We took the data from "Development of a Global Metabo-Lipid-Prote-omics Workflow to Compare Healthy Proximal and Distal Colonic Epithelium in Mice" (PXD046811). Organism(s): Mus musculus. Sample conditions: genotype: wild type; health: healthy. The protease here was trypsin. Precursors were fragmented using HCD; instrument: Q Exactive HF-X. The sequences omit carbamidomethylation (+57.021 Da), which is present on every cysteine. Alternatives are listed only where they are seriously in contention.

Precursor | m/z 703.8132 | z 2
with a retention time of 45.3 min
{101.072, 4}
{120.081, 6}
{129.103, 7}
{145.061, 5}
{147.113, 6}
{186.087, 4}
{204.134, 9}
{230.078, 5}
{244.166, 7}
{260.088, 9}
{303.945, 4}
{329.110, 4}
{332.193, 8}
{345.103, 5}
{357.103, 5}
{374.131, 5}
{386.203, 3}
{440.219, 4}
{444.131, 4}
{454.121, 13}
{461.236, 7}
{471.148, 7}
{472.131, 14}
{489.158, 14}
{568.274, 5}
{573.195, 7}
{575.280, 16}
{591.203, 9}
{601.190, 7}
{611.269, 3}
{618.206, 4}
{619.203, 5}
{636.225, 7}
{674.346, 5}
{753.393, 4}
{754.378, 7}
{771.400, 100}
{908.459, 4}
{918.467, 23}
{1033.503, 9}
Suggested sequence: SGDNDFPVNEQGK
Estimated confidence: 0.99
Chemical formula: C58H87N17O24 | Theoretical neutral mass: 1405.6110 Da | Precursor mass error: +0.6 ppm | Intensity explained: 81% | From protein: Aldo-keto reductase family 1 member C13 (Akr1c13, Q8VC28) | Position in protein: 124-136 | Taxon: Mus musculus
Peaks accounted for: 147.11 y1, 204.13 y2, 332.19 y3, 461.24 y4, 575.28 y5, 674.35 y6, 771.40 y7, 386.20 y7++, 918.47 y8, 1033.50 y9, 145.06 b2, 260.09 b3, 374.13 b4, 489.16 b5, 636.23 b6, 129.10 y1-H2O, 753.39 y7-H2O, 754.38 y7-NH3, 357.10 b4-NH3, 471.15 b5-H2O, 472.13 b5-NH3, 619.20 b6-NH3, 186.09 internal-QG, 230.08 internal-DN, 345.10 internal-DND, 568.27 internal-PVNEQ, 101.07 Q immonium, 120.08 F immonium